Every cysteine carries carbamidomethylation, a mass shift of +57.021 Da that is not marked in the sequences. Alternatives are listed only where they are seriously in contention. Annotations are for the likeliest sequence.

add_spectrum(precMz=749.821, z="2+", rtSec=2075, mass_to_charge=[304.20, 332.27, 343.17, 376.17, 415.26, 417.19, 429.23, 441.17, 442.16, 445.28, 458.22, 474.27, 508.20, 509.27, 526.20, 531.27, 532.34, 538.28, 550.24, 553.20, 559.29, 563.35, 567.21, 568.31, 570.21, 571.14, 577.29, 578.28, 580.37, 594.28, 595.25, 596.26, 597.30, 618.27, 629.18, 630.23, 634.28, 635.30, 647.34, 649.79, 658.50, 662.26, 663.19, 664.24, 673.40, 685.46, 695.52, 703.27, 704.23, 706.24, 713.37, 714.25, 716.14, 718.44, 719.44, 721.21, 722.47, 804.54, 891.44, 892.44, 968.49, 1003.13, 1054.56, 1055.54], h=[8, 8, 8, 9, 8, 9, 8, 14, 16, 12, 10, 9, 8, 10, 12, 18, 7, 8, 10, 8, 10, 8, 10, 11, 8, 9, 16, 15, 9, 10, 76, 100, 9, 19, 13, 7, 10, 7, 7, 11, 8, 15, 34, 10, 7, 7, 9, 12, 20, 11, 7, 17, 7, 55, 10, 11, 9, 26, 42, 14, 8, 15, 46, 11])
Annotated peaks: {"a3": 304.20, "b3": 332.27, "a4": 417.19, "b4": 445.28, "y4": 474.27, "y5": 531.27, "y5 isotope": 532.34, "a5": 580.37, "y6": 618.27, "b6": 695.52, "y8": 804.54, "y9": 891.44, "y9 isotope": 892.44, "b9": 968.49, "y10": 1054.56, "y10 isotope": 1055.54}
Candidate peptides:
1) AEMLYSGESGPDDK [99%]
Formula: C62H95N15O26S; Explained intensity: 26%; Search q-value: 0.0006; Taxon: Trypanosoma cruzi; Precursor neutral mass: 1497.627 Da; Order taken from the database: A1-M3, G7-E8, P11-K14

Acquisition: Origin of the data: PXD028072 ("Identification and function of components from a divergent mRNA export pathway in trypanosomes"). This sample is of Trypanosoma cruzi Dm28c origin. Affinity-purified proteins were run into 4–12% NuPAGE gel, silver-stained, excised and digested in-gel with trypsin; peptides were analysed by nano LC-MS/MS on C18 with an Orbitrap (data-dependent CID). Conditions of this sample: strain: Dm28c; treatment: pull-down bait TceIF4AIII. Cleaved with trypsin. Acquisition instrument: LTQ Orbitrap XL ETD. Expect fragment mass errors of up to 0.5 m/z.